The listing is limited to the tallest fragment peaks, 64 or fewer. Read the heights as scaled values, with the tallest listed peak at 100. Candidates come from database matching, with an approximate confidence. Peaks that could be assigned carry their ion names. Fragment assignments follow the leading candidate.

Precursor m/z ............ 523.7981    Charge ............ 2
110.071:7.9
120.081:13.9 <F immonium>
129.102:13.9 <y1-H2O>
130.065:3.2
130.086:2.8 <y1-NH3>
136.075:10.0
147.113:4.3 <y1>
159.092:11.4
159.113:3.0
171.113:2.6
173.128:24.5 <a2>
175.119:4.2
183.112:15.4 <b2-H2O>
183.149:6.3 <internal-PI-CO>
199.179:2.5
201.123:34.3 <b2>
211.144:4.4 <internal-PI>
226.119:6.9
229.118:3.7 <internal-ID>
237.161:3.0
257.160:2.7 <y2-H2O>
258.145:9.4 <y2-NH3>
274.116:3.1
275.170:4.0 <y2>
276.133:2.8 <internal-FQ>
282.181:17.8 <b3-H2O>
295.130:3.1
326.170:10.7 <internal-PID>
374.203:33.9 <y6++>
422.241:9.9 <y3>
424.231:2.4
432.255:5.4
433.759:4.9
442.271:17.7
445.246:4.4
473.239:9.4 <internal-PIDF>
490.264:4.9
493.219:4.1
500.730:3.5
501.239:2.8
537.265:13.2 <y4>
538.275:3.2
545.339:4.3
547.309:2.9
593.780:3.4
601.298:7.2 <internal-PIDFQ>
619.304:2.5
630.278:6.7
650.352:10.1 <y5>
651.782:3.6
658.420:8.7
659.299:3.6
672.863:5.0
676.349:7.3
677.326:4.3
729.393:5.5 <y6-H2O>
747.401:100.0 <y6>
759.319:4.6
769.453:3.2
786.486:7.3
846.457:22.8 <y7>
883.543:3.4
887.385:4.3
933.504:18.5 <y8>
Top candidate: ISVPIDFQK [secure, 99%]
Elemental formula: C49H79N11O14
Precursor mass error: +0.8 ppm
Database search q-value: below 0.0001
Source protein: DNA primase (Prim1, A0A9J7J944)
Protein's organism: Cricetulus griseus
Precursor neutral mass: 1045.582 Da

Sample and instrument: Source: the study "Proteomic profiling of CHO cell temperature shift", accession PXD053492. Sample species: Cricetulus griseus. Sample conditions: strain: CHO-K1 (monoclonal antibody producing); material: cells; medium: SFM-II; treatment: 37 °C (no shift). enzyme=trypsin. Acquired on Orbitrap Eclipse with HCD.